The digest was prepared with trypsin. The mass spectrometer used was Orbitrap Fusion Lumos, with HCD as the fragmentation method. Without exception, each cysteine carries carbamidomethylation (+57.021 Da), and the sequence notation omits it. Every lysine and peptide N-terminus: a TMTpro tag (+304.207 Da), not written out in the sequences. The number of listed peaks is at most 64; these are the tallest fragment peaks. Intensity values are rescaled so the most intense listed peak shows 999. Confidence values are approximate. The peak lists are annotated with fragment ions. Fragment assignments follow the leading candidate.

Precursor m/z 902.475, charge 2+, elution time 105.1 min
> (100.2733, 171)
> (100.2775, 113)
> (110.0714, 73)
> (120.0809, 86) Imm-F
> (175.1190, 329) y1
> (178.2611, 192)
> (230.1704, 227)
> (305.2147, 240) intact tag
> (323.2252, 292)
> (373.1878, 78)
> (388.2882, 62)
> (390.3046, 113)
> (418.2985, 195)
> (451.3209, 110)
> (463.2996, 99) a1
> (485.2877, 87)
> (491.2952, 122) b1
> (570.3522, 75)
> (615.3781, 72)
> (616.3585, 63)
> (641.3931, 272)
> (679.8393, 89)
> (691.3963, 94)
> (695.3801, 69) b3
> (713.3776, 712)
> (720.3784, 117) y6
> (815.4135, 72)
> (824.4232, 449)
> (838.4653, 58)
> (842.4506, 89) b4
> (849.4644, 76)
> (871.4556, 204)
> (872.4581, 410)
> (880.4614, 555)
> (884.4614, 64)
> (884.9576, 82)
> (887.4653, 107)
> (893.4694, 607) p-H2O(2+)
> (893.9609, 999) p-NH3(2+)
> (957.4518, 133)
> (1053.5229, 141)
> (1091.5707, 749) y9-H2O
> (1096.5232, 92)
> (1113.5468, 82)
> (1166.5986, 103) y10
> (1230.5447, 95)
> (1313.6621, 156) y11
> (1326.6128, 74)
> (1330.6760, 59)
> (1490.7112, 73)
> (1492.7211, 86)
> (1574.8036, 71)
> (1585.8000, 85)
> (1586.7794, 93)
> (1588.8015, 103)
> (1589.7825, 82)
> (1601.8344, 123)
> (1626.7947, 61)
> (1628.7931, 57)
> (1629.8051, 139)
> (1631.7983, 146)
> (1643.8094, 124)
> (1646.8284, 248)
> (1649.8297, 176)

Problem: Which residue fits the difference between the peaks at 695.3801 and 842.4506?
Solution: The spacing of 147.0705 matches phenylalanine (F), whose residue mass is 147.0684.

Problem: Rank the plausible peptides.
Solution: WFGFLEAQQAFR
How sure: 90%

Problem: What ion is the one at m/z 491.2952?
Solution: The annotation at m/z 491.2952 is b1, which stands for the first residue (W), charge 1+.